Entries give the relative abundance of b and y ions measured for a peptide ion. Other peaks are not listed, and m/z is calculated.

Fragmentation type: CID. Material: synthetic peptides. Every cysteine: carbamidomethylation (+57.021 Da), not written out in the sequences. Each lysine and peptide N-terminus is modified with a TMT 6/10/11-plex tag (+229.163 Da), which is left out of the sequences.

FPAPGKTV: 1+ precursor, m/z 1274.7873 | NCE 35
377.239: 0.010 b1
474.291: 0.010 b2
545.328: 0.080 b3
576.392: 0.020 y3
633.413: 0.010 y4
699.403: 0.010 b5
730.466: 0.610 y5
801.503: 0.030 y6
898.556: 1.000 y7
1056.661: 0.220 b6
1157.708: 0.130 b7

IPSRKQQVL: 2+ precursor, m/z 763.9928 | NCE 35
342.224: 0.020 b4++
343.254: 0.350 b1
500.827: 0.020 y6++
520.853: 0.030 b5++
527.339: 0.030 b3
584.882: 0.150 b6++
592.869: 0.660 y8++
648.911: 0.800 b7++
683.440: 0.050 b4
698.445: 0.850 b8++
844.545: 0.070 y5
1000.646: 0.020 y6
1087.678: 0.020 y7
1168.757: 0.120 b6
1184.731: 1.000 y8

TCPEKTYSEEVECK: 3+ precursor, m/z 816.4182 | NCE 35
331.218: 0.100 b1
376.276: 0.200 y1
447.234: 0.020 y5++
491.249: 0.180 b2
536.306: 0.420 y2
537.805: 0.210 b5++
588.301: 0.230 b3
636.803: 0.020 y8++
665.349: 0.440 y3
669.860: 0.270 b7++
687.326: 0.020 y9++
713.376: 0.270 b8++
717.344: 0.210 b4
764.417: 0.540 y4
777.897: 0.670 b9++
842.419: 1.000 b10++
865.955: 0.440 y10++
891.953: 0.340 b11++
893.460: 0.260 y5
930.477: 0.040 y11++
956.474: 0.600 b12++
979.003: 0.730 y12++
1022.503: 0.210 y6
1036.490: 0.080 b13++
1059.018: 0.530 y13++
1074.602: 0.040 b5
1109.535: 0.790 y7
1175.649: 0.010 b6
1272.598: 0.130 y8
1338.713: 0.020 b7
1373.646: 0.090 y9
1425.745: 0.010 b8
1554.787: 0.020 b9
1683.830: 0.020 b10
1782.898: 0.020 b11
1911.941: 0.020 b12

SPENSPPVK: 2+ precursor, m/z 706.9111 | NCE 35
317.202: 0.270 b1
335.228: 0.030 y4++
376.276: 0.290 y1
414.255: 0.010 b2
475.344: 0.040 y2
543.298: 0.190 b3
548.814: 0.060 y8++
572.397: 0.180 y3
657.341: 0.260 b4
669.450: 1.000 y4
744.373: 0.390 b5
756.482: 0.200 y5
841.425: 0.030 b6
870.525: 0.200 y6
938.478: 0.020 b7
999.567: 0.030 y7
1037.547: 0.160 b8
1096.620: 0.570 y8

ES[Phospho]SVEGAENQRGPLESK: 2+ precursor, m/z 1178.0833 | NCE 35
359.213: 0.060 b1
376.276: 0.110 y1
463.308: 0.370 y2
526.211: 0.050 b2
572.338: 0.010 y8++
592.350: 0.130 y3
613.243: 0.020 b3
693.881: 0.040 y10++
705.434: 0.020 y4
712.312: 0.050 b4
729.399: 0.010 y11++
748.833: 0.120 b11++
757.910: 0.130 y12++
802.487: 0.160 y5
822.431: 0.050 y13++
825.870: 0.010 b13++
841.354: 0.510 b5
859.509: 0.430 y6
871.965: 0.060 y14++
882.412: 0.020 b14++
898.376: 0.310 b6
915.481: 0.290 y15++
946.933: 0.060 b15++
969.413: 0.090 b7
990.449: 0.090 b16++
998.981: 0.330 y16++
1015.610: 0.120 y7
1098.455: 0.600 b8
1143.668: 0.190 y8
1212.498: 0.050 b9
1257.711: 0.520 y9
1340.557: 0.030 b10
1386.754: 0.100 y10
1457.791: 0.080 y11
1496.658: 0.270 b11
1514.812: 1.000 y12
1553.679: 0.020 b12
1643.855: 0.210 y13
1742.923: 0.130 y14
1763.816: 0.040 b14
1829.955: 0.200 y15
1892.859: 0.150 b15
1979.891: 0.020 b16
1996.954: 0.050 y16

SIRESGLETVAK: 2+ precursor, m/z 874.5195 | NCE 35
317.202: 0.080 b1
376.276: 0.630 y1
430.286: 0.100 b2
447.313: 0.740 y2
473.792: 0.060 y7++
546.381: 0.250 y3
551.309: 0.030 b8++
586.387: 0.240 b3
601.833: 0.080 b9++
647.429: 1.000 y4
651.367: 0.160 b10++
659.880: 0.140 y10++
686.885: 0.120 b11++
715.430: 0.260 b4
716.422: 0.280 y11++
776.472: 0.250 y5
802.462: 0.100 b5
859.484: 0.470 b6
889.556: 0.080 y6
946.577: 0.230 y7
972.568: 0.120 b7
1033.609: 0.400 y8
1101.610: 0.840 b8
1162.652: 0.290 y9
1202.658: 0.150 b9
1301.726: 0.380 b10
1318.753: 0.040 y10
1372.763: 0.470 b11
1431.837: 0.040 y11

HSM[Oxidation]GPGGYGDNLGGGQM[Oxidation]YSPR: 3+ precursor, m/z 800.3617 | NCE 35
272.172: 0.114 y2
301.152: 0.034 b3++
329.663: 0.023 b4++
359.204: 0.170 y3
367.229: 0.045 b1
399.184: 0.023 y6++
406.700: 0.034 b6++
435.210: 0.091 b7++
454.261: 0.034 b2
456.206: 0.023 y8++
484.716: 0.034 y9++
516.742: 0.102 b8++
522.267: 0.091 y4
541.258: 0.045 y10++
545.253: 0.080 b9++
598.280: 0.034 y11++
601.297: 0.057 b3
602.766: 0.318 b10++
655.793: 0.045 y12++
658.318: 0.114 b4
659.788: 0.466 b11++
669.302: 0.125 y5
684.304: 0.114 y13++
716.330: 1.000 b12++
744.841: 0.409 b13++
755.371: 0.045 b5
773.351: 0.864 b14++
794.346: 0.057 y15++
812.392: 0.023 b6
822.857: 0.023 y16++
854.383: 0.114 y7
865.891: 0.102 b16++
869.414: 0.091 b7
871.384: 0.057 y17++
899.894: 0.114 y18++
911.404: 0.261 y8
939.409: 0.125 b17++
968.425: 0.830 y9
1016.928: 0.034 y20++
1020.941: 0.318 b18++
1032.477: 0.102 b8
1064.457: 0.295 b19++
1081.510: 0.125 y10
1089.499: 0.023 b9
1112.983: 0.080 b20++
1195.552: 0.080 y11
1204.525: 0.034 b10
1310.579: 0.023 y12
1318.568: 0.034 b11
1367.601: 0.068 y13
1431.652: 0.023 b12

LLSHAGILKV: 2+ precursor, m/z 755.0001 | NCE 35
343.254: 0.520 b1
376.237: 0.020 b5++
404.748: 0.010 b6++
456.338: 0.360 b2
461.290: 0.010 b7++
475.344: 0.270 y2
483.819: 0.050 y7++
517.832: 0.020 b8++
527.335: 0.030 y8++
543.370: 0.390 b3
583.877: 0.070 y9++
588.428: 0.400 y3
680.429: 0.510 b4
696.461: 1.000 b9++
701.512: 0.100 y4
758.534: 0.190 y5
808.488: 0.130 b6
829.571: 0.560 y6
921.572: 0.250 b7
966.630: 0.370 y7
1034.656: 0.190 b8
1053.662: 0.480 y8
1166.746: 0.310 y9

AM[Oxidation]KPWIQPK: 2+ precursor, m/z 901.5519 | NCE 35
301.207: 0.040 b1
376.276: 0.140 y1
448.243: 0.060 b2
473.328: 1.000 y2
601.387: 0.160 y3
665.391: 0.150 b7++
677.934: 0.050 y7++
713.918: 0.090 b8++
714.471: 0.080 y4
751.452: 0.090 y8++
805.501: 0.260 b3
997.603: 0.520 y6
1088.633: 0.090 b5
1201.717: 0.280 b6
1329.775: 0.850 b7
1354.861: 0.060 y7
1426.828: 0.020 b8
1501.896: 0.020 y8

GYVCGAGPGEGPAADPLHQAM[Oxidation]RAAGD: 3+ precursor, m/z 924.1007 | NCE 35
450.255: 0.067 b2
486.719: 0.233 y9++
489.242: 0.067 y5
543.261: 0.067 y10++
549.323: 0.100 b3
591.788: 0.833 y11++
636.277: 0.067 y6
649.301: 0.067 y12++
684.820: 0.067 y13++
707.314: 0.200 y7
709.354: 0.100 b4
720.338: 0.033 y14++
766.376: 0.100 b5
768.865: 0.167 y15++
797.376: 0.433 y16++
835.373: 0.267 y8
837.413: 0.733 b6
861.897: 0.333 y17++
890.408: 0.100 y18++
894.434: 0.633 b7
938.934: 0.100 y19++
967.445: 0.100 y20++
968.465: 0.333 b18++
972.432: 0.133 y9
1002.963: 0.033 y21++
1031.474: 0.033 y22++
1032.494: 0.233 b19++
1048.508: 0.133 b9
1068.013: 0.133 b20++
1111.489: 0.067 y23++
1141.530: 0.067 b21++
1161.024: 0.033 y24++
1177.551: 0.500 b10
1182.568: 0.367 y11
1234.572: 0.300 b11
1242.555: 0.033 y25++
1297.595: 0.167 y12
1368.632: 0.067 y13
1402.662: 0.067 b13
1473.699: 0.100 b14
1536.722: 0.033 y15
1588.726: 1.000 b15
1593.744: 0.067 y16
1798.863: 0.067 b17

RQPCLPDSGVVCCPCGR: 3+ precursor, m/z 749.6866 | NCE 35
257.669: 0.030 b2++
306.195: 0.020 b3++
386.271: 0.170 b1
405.146: 0.020 y6++
442.752: 0.070 b5++
454.680: 0.020 y7++
489.224: 0.170 y4
491.279: 0.050 b6++
504.215: 0.020 y8++
514.330: 0.030 b2
548.792: 1.000 b7++
576.241: 0.010 y10++
592.308: 0.090 b8++
611.383: 0.040 b3
620.819: 0.230 b9++
633.755: 0.010 y11++
649.254: 0.160 y5
670.353: 0.470 b10++
682.281: 0.070 y12++
719.887: 0.410 b11++
771.413: 0.030 b4
799.903: 0.060 b12++
809.285: 0.360 y6
867.365: 0.160 y15++
879.918: 0.110 b13++
884.497: 0.120 b5
908.354: 0.380 y7
931.394: 0.020 y16++
1007.422: 0.050 y8
1008.460: 0.050 b15++
1036.970: 0.040 b16++
1064.443: 0.100 y9
1096.577: 0.030 b7
1151.475: 0.510 y10
1183.609: 0.010 b8
1240.631: 0.040 b9
1266.502: 0.030 y11
1339.699: 0.040 b10
1363.555: 0.130 y12
1438.767: 0.010 b11
1733.723: 0.010 y15

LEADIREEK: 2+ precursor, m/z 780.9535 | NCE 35
343.254: 0.050 b1
376.276: 0.130 y1
395.735: 0.010 y4++
452.277: 0.350 y5++
472.297: 0.140 b2
505.318: 0.110 y2
509.790: 0.010 y6++
528.798: 0.040 b7++
543.334: 0.040 b3
545.309: 0.130 y7++
593.319: 0.060 b8++
609.830: 0.040 y8++
634.361: 0.080 y3
658.361: 1.000 b4
771.445: 0.180 b5
790.462: 0.030 y4
903.546: 1.000 y5
927.546: 0.030 b6
1018.573: 0.040 y6
1056.589: 0.050 b7
1089.610: 0.090 y7
1185.631: 0.120 b8
1218.653: 0.070 y8

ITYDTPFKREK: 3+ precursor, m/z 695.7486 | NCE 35
343.254: 0.070 b1
376.276: 0.060 y1
444.302: 0.040 b2
505.318: 0.030 y2
509.842: 0.010 y4++
583.377: 0.020 y5++
607.365: 0.020 b3
631.903: 0.040 y6++
661.419: 0.290 y3
682.427: 0.760 y7++
722.392: 1.000 b4
739.940: 0.020 y8++
790.964: 0.020 b9++
821.472: 0.030 y9++
823.440: 0.020 b5
855.485: 0.040 b10++
871.996: 0.170 y10++
1165.746: 0.010 y5